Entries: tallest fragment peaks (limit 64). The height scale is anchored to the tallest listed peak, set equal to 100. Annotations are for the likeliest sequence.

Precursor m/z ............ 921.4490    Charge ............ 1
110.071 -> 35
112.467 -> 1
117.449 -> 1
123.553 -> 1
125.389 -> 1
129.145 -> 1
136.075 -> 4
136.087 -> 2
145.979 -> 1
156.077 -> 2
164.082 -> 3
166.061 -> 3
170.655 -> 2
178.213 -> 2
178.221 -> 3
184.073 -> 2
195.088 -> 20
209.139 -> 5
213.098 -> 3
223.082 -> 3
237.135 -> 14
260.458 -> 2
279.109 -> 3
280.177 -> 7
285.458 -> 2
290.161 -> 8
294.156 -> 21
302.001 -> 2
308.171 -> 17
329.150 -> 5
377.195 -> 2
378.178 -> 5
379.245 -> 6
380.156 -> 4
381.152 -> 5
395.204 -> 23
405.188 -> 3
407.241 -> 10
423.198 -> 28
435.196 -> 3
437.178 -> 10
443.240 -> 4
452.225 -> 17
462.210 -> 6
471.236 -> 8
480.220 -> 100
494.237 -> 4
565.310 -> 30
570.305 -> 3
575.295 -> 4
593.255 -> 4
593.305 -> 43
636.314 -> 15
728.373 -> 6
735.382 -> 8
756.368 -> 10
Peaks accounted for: 329.150 y2; 636.314 y5; 735.382 y6; 423.198 b4; 480.220 b5; 593.305 b6; 756.368 b7; 405.188 b4-H2O; 462.210 b5-H2O; 575.295 b6-H2O; 395.204 a4; 452.225 a5; 565.310 a6; 728.373 a7; 195.088 int HG; 209.139 int VH-CO; 237.135 int VH; 294.156 int VHG; 308.171 int HGI; 407.241 int VHGI; 471.236 int HGIY; 110.071 imm. H; 136.075 imm. Y
Putative IDs:
- ADVHGIYF | 99%
Modifications: none
Share of listed intensity explained: 80%
Backbone bonds with an ion: 6 of 7
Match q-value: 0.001
Protein: Ceruloplasmin (CP, P00450)
Neutral mass: 920.442 Da
Order not fixed by the main ion series: A1-D2

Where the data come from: Sample origin: Homo sapiens. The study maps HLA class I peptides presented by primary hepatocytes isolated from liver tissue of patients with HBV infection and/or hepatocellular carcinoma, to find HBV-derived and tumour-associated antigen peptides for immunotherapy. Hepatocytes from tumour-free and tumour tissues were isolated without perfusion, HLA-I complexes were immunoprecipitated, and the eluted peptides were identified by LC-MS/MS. Conditions of this sample: extract: HLA-I bound peptides (immunoprecipitation). There was no protease digestion in this experiment. Fragment spectra were generated by HCD and measured on Orbitrap Fusion Lumos.